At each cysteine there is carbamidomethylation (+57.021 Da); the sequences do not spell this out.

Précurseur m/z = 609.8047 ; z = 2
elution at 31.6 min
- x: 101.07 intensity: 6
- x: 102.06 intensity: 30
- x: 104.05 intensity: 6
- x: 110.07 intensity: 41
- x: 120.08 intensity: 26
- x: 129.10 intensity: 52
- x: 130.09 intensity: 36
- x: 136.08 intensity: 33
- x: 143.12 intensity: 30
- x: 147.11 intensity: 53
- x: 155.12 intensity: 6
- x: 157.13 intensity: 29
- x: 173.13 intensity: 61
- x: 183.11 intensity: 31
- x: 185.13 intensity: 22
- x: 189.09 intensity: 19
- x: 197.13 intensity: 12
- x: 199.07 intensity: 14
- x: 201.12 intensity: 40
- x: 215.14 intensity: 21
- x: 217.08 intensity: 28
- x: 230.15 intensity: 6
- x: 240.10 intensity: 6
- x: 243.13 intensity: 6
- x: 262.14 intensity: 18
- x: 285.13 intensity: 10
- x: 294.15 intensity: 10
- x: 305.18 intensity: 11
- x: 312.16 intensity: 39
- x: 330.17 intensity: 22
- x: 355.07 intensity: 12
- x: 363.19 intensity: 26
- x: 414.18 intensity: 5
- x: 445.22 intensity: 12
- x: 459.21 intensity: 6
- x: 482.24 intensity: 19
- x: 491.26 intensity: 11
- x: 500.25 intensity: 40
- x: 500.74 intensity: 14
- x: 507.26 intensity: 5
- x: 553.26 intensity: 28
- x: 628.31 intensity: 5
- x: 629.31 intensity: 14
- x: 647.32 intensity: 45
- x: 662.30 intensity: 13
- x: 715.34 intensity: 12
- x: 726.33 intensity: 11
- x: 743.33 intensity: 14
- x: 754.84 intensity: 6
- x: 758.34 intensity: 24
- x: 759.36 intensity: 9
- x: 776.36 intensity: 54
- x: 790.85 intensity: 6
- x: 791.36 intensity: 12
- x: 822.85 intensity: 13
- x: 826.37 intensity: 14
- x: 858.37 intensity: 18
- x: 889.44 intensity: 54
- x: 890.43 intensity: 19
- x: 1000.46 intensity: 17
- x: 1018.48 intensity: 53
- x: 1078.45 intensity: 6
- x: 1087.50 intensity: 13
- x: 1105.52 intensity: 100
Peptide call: ISELEFHTDK (99%)
Molecular formula: C54H83N13O19
Calculated monoisotopic mass: 1217.5928 Da
Intensity explained: 73%
Bond coverage: 9 of 9
From protein: PH-interacting protein (PHIP, Q8WWQ0)
Location: 358-367
Organism: Homo sapiens
Precursor neutral mass: 1217.595 Da
Order not shown by the fragments: none
Ions assigned:
- x: 101.07 intensity: 6 ann: n/a
- x: 102.06 intensity: 30 ann: imm. E
- x: 104.05 intensity: 6 ann: n/a
- x: 110.07 intensity: 41 ann: imm. H
- x: 120.08 intensity: 26 ann: imm. F
- x: 129.10 intensity: 52 ann: y1-18
- x: 130.09 intensity: 36 ann: y1-17
- x: 136.08 intensity: 33 ann: n/a
- x: 143.12 intensity: 30 ann: n/a
- x: 147.11 intensity: 53 ann: y1
- x: 155.12 intensity: 6 ann: n/a
- x: 157.13 intensity: 29 ann: n/a
- x: 173.13 intensity: 61 ann: a2
- x: 183.11 intensity: 31 ann: b2-18
- x: 185.13 intensity: 22 ann: n/a
- x: 189.09 intensity: 19 ann: int. SE-28
- x: 197.13 intensity: 12 ann: n/a
- x: 199.07 intensity: 14 ann: int. SE-18
- x: 201.12 intensity: 40 ann: b2
- x: 215.14 intensity: 21 ann: int. EL-28
- x: 217.08 intensity: 28 ann: int. SE
- x: 230.15 intensity: 6 ann: n/a
- x: 240.10 intensity: 6 ann: n/a
- x: 243.13 intensity: 6 ann: int. EL
- x: 262.14 intensity: 18 ann: y2
- x: 285.13 intensity: 10 ann: int. FH
- x: 294.15 intensity: 10 ann: n/a
- x: 305.18 intensity: 11 ann: n/a
- x: 312.16 intensity: 39 ann: b3-18
- x: 330.17 intensity: 22 ann: b3
- x: 355.07 intensity: 12 ann: n/a
- x: 363.19 intensity: 26 ann: y3
- x: 414.18 intensity: 5 ann: int. EFH
- x: 445.22 intensity: 12 ann: y7^2
- x: 459.21 intensity: 6 ann: int. SELE
- x: 482.24 intensity: 19 ann: y4-18
- x: 491.26 intensity: 11 ann: n/a
- x: 500.25 intensity: 40 ann: y4
- x: 500.74 intensity: 14 ann: y8-18^2
- x: 507.26 intensity: 5 ann: n/a
- x: 553.26 intensity: 28 ann: y9^2
- x: 628.31 intensity: 5 ann: n/a
- x: 629.31 intensity: 14 ann: y5-18
- x: 647.32 intensity: 45 ann: y5
- x: 662.30 intensity: 13 ann: n/a
- x: 715.34 intensity: 12 ann: n/a
- x: 726.33 intensity: 11 ann: n/a
- x: 743.33 intensity: 14 ann: n/a
- x: 754.84 intensity: 6 ann: n/a
- x: 758.34 intensity: 24 ann: y6-18
- x: 759.36 intensity: 9 ann: n/a
- x: 776.36 intensity: 54 ann: y6
- x: 790.85 intensity: 6 ann: n/a
- x: 791.36 intensity: 12 ann: n/a
- x: 822.85 intensity: 13 ann: n/a
- x: 826.37 intensity: 14 ann: n/a
- x: 858.37 intensity: 18 ann: n/a
- x: 889.44 intensity: 54 ann: y7
- x: 890.43 intensity: 19 ann: n/a
- x: 1000.46 intensity: 17 ann: n/a
- x: 1018.48 intensity: 53 ann: y8
- x: 1078.45 intensity: 6 ann: n/a
- x: 1087.50 intensity: 13 ann: y9-18
- x: 1105.52 intensity: 100 ann: y9

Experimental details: organism=Homo sapiens. Sample conditions: method: Q Exactive, LC-MS/MS. The proteins underwent trypsin digestion. Dissociation method: HCD.